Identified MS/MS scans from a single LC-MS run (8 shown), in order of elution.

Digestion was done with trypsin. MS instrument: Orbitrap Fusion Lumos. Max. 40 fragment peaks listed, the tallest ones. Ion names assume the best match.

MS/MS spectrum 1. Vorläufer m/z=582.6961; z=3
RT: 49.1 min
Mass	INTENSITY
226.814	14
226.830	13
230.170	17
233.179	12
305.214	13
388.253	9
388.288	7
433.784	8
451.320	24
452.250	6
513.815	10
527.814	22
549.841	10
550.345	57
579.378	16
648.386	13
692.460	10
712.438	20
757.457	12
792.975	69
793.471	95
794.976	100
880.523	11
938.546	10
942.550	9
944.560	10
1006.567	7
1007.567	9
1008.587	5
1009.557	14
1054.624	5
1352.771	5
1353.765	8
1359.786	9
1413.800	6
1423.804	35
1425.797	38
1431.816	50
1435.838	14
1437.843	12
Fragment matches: y1 (451.32), y2 (579.38), y3 (692.46), y5 (880.52), y6 (1009.56), b2^2 (433.78), b4 (1054.62), b4^2 (527.81), b6^2 (648.39), tag ion (305.21)
Best candidate: (+304.21)-K(+304.21)EGMIQK(+304.21)
Conf.: 0.99
Runners-up: none
Mods: a TMTpro tag on the N-terminus, a TMTpro tag on K1 and a TMTpro tag on K7; Calculated monoisotopic mass: 1745.0691 Da; Bond coverage: 5 of 6

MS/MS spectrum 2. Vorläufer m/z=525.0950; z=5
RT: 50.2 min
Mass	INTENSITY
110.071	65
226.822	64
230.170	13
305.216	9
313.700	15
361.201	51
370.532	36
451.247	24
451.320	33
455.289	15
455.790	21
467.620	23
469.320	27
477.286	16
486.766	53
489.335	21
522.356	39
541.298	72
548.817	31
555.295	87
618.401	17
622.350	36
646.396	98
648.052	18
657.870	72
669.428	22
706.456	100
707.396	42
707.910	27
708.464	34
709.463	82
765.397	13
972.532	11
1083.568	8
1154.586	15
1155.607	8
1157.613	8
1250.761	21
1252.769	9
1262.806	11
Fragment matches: y3^3 (226.82), y7^2 (548.82), y8^2 (622.35), y9^2 (657.87), b2 (489.34), b3^2 (313.70), b6^2 (451.25), b7 (972.53), b7^2 (486.77), b8^2 (555.30), b8^3 (370.53), imm. H (110.07), tag ion (305.22)
Best candidate: (+304.21)-LAHAM(+15.99)GAHVVAFTTSEAK(+304.21)R
Conf.: 0.99
Runners-up: none
Mods: a TMTpro tag on the N-terminus, oxidation on M5 and a TMTpro tag on K18; Calculated monoisotopic mass: 2620.4405 Da; Bond coverage: 9 of 18

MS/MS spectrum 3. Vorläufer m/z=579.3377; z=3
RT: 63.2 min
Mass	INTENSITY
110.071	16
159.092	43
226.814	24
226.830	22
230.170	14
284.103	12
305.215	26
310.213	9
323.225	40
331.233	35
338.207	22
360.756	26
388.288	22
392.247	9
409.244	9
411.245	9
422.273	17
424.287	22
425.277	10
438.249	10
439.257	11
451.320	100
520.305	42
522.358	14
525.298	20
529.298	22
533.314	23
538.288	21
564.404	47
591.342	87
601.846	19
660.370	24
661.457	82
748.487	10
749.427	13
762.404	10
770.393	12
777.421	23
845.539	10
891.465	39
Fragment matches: y1 (451.32), y2 (564.40), y3 (661.46), y3^2 (331.23), y4 (748.49), y5 (845.54), b1 (392.25), b2 (520.31), b3 (591.34), b4 (777.42), b5 (891.47), a4 (749.43), imm. W (159.09), tag ion (305.22)
Best candidate: (+304.21)-SQAWNPSPLK(+304.21)
Conf.: 0.99
Runners-up: none
Mods: a TMTpro tag on the N-terminus and a TMTpro tag on K10; Calculated monoisotopic mass: 1734.9914 Da; Bond coverage: 9 of 9

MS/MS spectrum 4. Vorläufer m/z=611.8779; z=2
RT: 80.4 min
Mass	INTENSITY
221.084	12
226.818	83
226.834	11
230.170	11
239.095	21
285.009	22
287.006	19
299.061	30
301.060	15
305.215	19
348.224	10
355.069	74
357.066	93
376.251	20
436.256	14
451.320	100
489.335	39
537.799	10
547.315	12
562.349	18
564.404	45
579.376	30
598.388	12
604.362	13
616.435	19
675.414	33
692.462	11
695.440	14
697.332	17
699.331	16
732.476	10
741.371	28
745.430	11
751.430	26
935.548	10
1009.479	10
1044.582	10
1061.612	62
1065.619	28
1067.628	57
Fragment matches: y6 (732.48), b3 (604.36), b4 (751.43), b6 (935.55), tag ion (305.22)
Best candidate: (+304.21)-GEIFLALR
Conf.: 0.90
Runners-up: none
Mods: a TMTpro tag on the N-terminus; Calculated monoisotopic mass: 1221.7406 Da; Bond coverage: 4 of 7

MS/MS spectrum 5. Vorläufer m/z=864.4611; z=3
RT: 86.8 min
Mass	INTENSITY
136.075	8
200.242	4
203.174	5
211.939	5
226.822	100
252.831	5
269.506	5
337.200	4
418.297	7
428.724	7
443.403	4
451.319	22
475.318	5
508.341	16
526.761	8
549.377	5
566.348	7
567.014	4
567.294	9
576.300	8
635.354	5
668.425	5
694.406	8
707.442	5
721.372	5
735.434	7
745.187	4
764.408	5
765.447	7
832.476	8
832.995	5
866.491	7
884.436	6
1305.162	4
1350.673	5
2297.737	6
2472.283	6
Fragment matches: y1 (451.32), y2 (566.35), y3 (694.41), y4 (765.45), y5 (866.49), b2 (567.29), b4 (721.37), b5 (884.44), imm. Y (136.08)
Best candidate: (+304.21)-MMPGYVSVLESNLTAQDK(+304.21)
Conf.: 0.90
Runners-up: none
Mods: a TMTpro tag on the N-terminus and a TMTpro tag on K18; Calculated monoisotopic mass: 2590.3632 Da; Bond coverage: 8 of 17

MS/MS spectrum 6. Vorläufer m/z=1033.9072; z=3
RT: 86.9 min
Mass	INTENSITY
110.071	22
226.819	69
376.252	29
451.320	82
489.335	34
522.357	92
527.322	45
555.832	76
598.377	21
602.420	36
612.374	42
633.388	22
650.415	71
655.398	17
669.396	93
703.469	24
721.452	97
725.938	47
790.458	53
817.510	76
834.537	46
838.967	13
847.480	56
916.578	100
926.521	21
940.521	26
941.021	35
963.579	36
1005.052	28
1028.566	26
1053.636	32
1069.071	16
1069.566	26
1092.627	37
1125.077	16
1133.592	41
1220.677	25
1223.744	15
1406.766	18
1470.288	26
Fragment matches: y1 (451.32), y2 (522.36), y3 (650.42), y4 (721.45), y5 (834.54), y6 (963.58), y7 (1092.63), y8 (1220.68), y9 (1406.77), b1 (376.25), b2 (489.34), b3 (602.42), b4 (703.47), b5 (817.51), b6 (916.58), b7 (1053.64), b7^2 (527.32), b8^2 (555.83), b9 (1223.74), b9^2 (612.37), b10^2 (669.40), b11^2 (725.94), b12^2 (790.46), b13^2 (847.48), b14^2 (940.52), b16^2 (1069.07), b17^2 (1133.59), y3-NH3 (633.39), b13-NH3^2 (838.97), b17-NH3^2 (1125.08), imm. H (110.07), b14^2 iso1 (941.02), b16^2 iso1 (1069.57)
Best candidate: (+304.21)-ALLTNVHGLNLENWQEELAQAK(+304.21)
Conf.: 0.99
Runners-up: none
Mods: a TMTpro tag on the N-terminus and a TMTpro tag on K22; Calculated monoisotopic mass: 3098.7010 Da; Bond coverage: 21 of 21

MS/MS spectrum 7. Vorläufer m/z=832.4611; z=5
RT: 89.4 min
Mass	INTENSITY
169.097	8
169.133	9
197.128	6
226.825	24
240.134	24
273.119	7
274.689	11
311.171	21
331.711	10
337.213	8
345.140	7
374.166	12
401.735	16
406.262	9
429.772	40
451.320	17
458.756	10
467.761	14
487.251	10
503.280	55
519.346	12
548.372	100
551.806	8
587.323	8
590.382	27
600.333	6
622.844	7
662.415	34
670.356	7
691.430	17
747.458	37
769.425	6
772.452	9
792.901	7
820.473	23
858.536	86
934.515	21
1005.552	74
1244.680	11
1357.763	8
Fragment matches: y1 (451.32), y2 (548.37), y2^2 (274.69), y3 (662.42), y3^2 (331.71), y5 (858.54), y5^2 (429.77), b1 (406.26), b2 (519.35), b3 (590.38), b4 (691.43), b5 (820.47), b6 (934.52), b7 (1005.55), b10 (1244.68), b11 (1357.76), int AP (169.10), int PV-CO (169.13), int PV (197.13), int APA (240.13), int SGQ (273.12), int PVN (311.17), int TEN (345.14), int TSGQ (374.17)
Best candidate: (+304.21)-TIATENAPAAIGPYVQGVDLGNMIITSGQIPVNPK(+304.21)
Conf.: 0.90
Runners-up: none
Mods: a TMTpro tag on the N-terminus and a TMTpro tag on K35; Calculated monoisotopic mass: 4157.2692 Da; Bond coverage: 13 of 34

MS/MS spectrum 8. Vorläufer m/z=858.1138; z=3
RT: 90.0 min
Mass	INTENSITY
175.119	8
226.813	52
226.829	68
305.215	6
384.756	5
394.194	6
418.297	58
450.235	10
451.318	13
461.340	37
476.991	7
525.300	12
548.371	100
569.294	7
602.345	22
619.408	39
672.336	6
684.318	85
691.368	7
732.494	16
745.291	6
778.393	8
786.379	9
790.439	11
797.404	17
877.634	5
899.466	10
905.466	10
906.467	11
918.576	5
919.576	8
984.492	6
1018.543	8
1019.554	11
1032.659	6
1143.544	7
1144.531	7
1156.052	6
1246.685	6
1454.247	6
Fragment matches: y1 (175.12), y6 (691.37), y7 (790.44), y8 (905.47), y9 (1018.54), b2 (525.30), b3 (672.34), b4 (786.38), b5 (899.47), b7 (1143.54), tag ion (305.22), y8 iso1 (906.47)
Best candidate: (+304.21)-GYM(+15.99)NIDELANLLDVSTQTVR
Conf.: 0.90
Runners-up: none
Mods: a TMTpro tag on the N-terminus and oxidation on M3; Calculated monoisotopic mass: 2571.3175 Da; Bond coverage: 10 of 19